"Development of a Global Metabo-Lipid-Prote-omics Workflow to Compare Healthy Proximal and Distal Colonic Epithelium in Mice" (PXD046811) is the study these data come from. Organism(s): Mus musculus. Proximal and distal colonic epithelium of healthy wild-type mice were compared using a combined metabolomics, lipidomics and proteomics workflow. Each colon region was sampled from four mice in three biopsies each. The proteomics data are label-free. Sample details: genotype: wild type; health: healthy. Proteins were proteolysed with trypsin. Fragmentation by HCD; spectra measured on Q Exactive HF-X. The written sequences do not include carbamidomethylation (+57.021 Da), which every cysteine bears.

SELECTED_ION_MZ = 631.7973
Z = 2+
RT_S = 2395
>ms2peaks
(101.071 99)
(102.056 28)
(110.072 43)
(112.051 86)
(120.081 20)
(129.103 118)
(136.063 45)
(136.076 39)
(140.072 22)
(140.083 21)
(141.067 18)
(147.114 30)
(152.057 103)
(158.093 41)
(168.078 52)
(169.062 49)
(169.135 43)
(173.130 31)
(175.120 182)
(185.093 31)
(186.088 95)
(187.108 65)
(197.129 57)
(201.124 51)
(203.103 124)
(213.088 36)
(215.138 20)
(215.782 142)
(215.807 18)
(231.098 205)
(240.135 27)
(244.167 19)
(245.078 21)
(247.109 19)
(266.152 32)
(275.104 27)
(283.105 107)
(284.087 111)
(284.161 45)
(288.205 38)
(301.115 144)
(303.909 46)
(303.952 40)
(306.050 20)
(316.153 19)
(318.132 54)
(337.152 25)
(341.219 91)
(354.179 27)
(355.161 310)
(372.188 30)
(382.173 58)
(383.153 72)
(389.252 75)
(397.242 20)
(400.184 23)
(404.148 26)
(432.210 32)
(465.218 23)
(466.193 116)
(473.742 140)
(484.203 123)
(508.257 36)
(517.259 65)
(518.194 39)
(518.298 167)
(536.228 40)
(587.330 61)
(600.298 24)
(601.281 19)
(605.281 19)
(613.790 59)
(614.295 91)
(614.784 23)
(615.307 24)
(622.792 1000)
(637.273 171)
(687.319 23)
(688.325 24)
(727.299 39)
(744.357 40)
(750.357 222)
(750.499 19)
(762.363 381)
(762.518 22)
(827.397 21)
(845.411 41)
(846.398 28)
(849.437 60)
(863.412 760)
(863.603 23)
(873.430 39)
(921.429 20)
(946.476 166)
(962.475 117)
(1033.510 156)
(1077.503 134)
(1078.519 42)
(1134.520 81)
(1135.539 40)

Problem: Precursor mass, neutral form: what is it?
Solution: A neutral mass of 1261.580 Da follows from (m/z − 1.00728) × 2.

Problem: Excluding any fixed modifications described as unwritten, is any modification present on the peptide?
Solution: No, nothing to report.

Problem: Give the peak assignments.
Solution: 175.120 y1 +R | 288.205 y2 +I | 389.252 y3 +T | 518.298 y4 +E | 762.363 y6 +ED | 863.412 y7 +T | 432.210 y7^2 | 962.475 y8 +V | 1077.503 y9 +D | 1134.520 y10 +G | 186.088 b2 +QG | 301.115 b3 +D | 400.184 b4 +V | 615.307 y5-18 | 744.357 y6-18 | 845.411 y7-18 | 168.078 b2-18 | 169.062 b2-17 | 283.105 b3-18 | 284.087 b3-17 | 382.173 b4-18 | 383.153 b4-17 | 484.203 b5-17 | 727.299 b7-18 | 101.071 a1 | 158.093 a2 | 372.188 a4 | 622.792 precursor-18^2 | 173.130 internal VT-28 | 197.129 internal TI-18 | 201.124 internal VT | 203.103 internal TE-28 | 213.088 internal TE-18 | 215.138 internal TI | 231.098 internal TE | 245.078 internal ED | 316.153 internal DVT | 102.056 imm. E

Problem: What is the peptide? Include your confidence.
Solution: QGDVTEDETIR
Estimated confidence: 99%

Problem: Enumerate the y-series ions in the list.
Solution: y1, y2, y3, y4, y6, y7, y8, y9 and y10.

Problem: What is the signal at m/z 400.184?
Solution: Ion: b4. m/z: 400.184. Corresponds to the first 4 residues (QGDV), charge 1+.